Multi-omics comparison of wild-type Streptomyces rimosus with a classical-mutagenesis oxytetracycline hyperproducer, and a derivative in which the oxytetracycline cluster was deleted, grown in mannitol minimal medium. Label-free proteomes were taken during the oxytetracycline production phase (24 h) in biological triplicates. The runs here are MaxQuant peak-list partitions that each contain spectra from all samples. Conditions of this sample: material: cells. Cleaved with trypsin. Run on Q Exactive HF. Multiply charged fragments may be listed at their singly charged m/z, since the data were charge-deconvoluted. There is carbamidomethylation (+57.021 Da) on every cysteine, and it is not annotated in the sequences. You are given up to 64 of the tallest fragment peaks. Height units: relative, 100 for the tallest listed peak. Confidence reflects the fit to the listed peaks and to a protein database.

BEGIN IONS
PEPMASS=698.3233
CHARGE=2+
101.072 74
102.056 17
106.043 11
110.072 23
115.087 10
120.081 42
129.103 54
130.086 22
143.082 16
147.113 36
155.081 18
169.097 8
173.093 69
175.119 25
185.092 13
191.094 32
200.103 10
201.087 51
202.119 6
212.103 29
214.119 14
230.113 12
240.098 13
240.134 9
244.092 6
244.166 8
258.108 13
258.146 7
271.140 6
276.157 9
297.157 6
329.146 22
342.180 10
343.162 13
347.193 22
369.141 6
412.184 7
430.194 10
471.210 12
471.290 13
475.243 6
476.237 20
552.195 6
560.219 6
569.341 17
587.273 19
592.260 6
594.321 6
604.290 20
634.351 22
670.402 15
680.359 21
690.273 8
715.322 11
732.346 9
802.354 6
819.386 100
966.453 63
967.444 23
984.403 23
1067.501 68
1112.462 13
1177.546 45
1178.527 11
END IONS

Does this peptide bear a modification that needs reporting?
No, none.

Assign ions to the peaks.
immonium Q 101.07, immonium E 102.06, immonium F 120.08, y1-H2O 129.10, y1-NH3 130.09, y1 147.11, a2 173.09, b2 201.09, QT-CO internal 202.12, QT-H2O internal 212.10, QT internal 230.11, EQ-H2O internal 240.10, EQ internal 258.11, y2-H2O 258.15, y2 276.16, b3 329.15, y3 347.19, b4-H2O 412.18, b4 430.19, y4 476.24, y5-NH3 587.27, y5 604.29, y6-NH3 715.32, y6 732.35, y7-NH3 802.35, y7 819.39, y8 966.45, y9 1067.50, y10-H2O 1177.55, y10-NH3 1178.53

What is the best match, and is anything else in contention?
AEQTFSQQEAEK, probability 99%